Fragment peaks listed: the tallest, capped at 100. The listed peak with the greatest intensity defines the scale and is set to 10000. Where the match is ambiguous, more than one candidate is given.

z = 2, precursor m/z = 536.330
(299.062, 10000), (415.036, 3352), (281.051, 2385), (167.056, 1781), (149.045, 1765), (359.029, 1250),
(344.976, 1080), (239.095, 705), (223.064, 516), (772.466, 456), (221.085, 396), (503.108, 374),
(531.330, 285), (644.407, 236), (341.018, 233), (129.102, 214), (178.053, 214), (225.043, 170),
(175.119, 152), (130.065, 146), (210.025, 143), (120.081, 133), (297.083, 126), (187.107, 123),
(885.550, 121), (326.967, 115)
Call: VSLGALGVVTR
Reliability: 0.90
Mods: none
Intensity explained: 5%
Bond coverage: 5 of 10
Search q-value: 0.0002
Assignments:
y(1) 175.119
b(2) 187.107
y(5) 531.330
y(6) 644.407
y(8) 772.466
y(9) 885.550

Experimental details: Proteins were proteolysed with trypsin. These spectra were measured on Orbitrap Fusion. The peak lists were processed by MaxQuant, which moves fragments of known charge to their 1+ m/z.